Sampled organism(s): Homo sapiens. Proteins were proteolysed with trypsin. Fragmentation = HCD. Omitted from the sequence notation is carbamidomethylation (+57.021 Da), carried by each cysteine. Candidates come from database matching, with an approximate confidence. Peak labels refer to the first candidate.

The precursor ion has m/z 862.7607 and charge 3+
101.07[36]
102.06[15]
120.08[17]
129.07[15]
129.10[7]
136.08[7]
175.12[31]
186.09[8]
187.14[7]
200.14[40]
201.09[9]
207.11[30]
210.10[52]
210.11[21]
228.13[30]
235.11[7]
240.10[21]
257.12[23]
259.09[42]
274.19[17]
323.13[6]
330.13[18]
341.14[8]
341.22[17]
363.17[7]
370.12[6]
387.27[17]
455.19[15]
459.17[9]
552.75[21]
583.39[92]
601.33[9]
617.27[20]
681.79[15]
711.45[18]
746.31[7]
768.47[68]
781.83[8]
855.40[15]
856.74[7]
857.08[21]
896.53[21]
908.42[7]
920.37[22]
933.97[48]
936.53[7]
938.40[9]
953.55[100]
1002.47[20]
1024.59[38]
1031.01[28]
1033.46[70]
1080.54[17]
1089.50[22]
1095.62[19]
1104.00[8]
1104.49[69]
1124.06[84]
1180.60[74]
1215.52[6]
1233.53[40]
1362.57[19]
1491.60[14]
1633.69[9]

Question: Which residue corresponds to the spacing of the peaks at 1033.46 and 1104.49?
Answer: The peaks are 71.03 apart, matching alanine (A) with residue mass 71.04.

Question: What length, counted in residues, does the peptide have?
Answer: The peptide has 24 residues.

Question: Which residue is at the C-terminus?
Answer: Arginine (R).

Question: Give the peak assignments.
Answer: 953.55 [y9]; 583.39 [y5]; 1033.46 [b9]; 1104.49 [b10]; 768.47 [y7]; 259.09 [int. EE]; 1233.53 [b11]; 1024.59 [y10]; 101.07 [Imm-Q]; 175.12 [y1]; 207.11 [b2-H2O]; 257.12 [int. AGQ]; 920.37 [b8]; 552.75 [b10++]; 857.08 [p-NH3+++]; 896.53 [y8]; 617.27 [b11++]; 1362.57 [b12]; 1095.62 [y11]; 330.13 [int. AEE]; 711.45 [y6]; 387.27 [y3]; 274.19 [y2]; 129.07 [int. AG]; 102.06 [Imm-E]; 681.79 [b12++]; 459.17 [int. AEEE]; 938.40 [b18++]; 201.09 [int. AE]; 1633.69 [b15]; 186.09 [int. GQ]; 781.83 [b14++]; 936.53 [y9-NH3]; 746.31 [b13++]; 856.74 [p-H2O+++]; 1215.52 [b11-H2O]

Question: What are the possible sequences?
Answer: (-17.03)-QLAQHDEDLAEEEAAGQGQPVLVR
Conf.: 0.90

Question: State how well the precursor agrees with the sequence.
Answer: m/z calculated: 862.7525. Resulting error: +9.5 ppm.

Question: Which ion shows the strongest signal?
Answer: m/z 953.55 is identified as y9, representing the last 9 residues (GQGQPVLVR), charge 1+.